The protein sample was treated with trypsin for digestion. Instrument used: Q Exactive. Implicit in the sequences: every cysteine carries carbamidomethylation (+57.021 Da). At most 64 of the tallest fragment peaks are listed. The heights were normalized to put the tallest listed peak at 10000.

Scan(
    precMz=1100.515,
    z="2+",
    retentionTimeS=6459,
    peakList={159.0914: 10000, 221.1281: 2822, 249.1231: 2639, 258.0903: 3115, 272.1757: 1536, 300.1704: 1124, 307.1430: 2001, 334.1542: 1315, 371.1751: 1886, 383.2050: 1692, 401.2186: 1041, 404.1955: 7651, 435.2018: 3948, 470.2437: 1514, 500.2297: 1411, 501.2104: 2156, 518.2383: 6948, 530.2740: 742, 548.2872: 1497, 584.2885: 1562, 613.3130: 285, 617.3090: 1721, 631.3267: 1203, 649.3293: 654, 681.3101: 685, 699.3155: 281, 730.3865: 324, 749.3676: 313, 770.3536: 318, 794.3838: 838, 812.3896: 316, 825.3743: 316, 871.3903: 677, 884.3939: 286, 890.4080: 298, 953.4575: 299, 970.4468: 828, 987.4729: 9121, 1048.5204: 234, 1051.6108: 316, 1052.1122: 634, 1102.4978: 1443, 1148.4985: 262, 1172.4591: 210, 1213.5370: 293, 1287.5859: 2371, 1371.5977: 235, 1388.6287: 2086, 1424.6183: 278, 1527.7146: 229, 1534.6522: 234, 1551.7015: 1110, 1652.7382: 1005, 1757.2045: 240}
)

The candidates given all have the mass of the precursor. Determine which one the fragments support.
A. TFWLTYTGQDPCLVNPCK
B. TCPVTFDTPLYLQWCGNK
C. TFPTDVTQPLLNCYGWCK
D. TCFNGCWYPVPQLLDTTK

Choose A, TFWLTYTGQDPCLVNPCK. Matching the b and y ions to the spectrum gives 18 for A, 0 for B, 6 for C and 0 for D.

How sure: 0.99
Assignments:
- W immonium, 159.0914
- y8, 987.4729
- y3, 404.1955
- y4, 518.2383
- b3, 435.2018
- internal PC, 258.0903
- a2, 221.1281
- b2, 249.1231
- y11, 1287.5859
- y4-NH3, 501.2104
- y12, 1388.6287
- y2, 307.1430
- internal PCL, 371.1751
- y5, 617.3090
- internal WLT-H2O, 383.2050
- internal PCLVN, 584.2885
- internal WL-CO, 272.1757
- internal PCLV, 470.2437
- b4, 548.2872
- y9, 1102.4978
- y4-H2O, 500.2297
- internal FW, 334.1542
- b5-H2O, 631.3267
- internal WL, 300.1704
- y13, 1551.7015
- internal WLT, 401.2186
- y14, 1652.7382
- b6-H2O, 794.3838
- y8-NH3, 970.4468
- b4-H2O, 530.2740
- b5, 649.3293
- y6, 730.3865
- b6, 812.3896
- y7, 890.4080
- b10, 1213.5370
- y12-NH3, 1371.5977
- y13-NH3, 1534.6522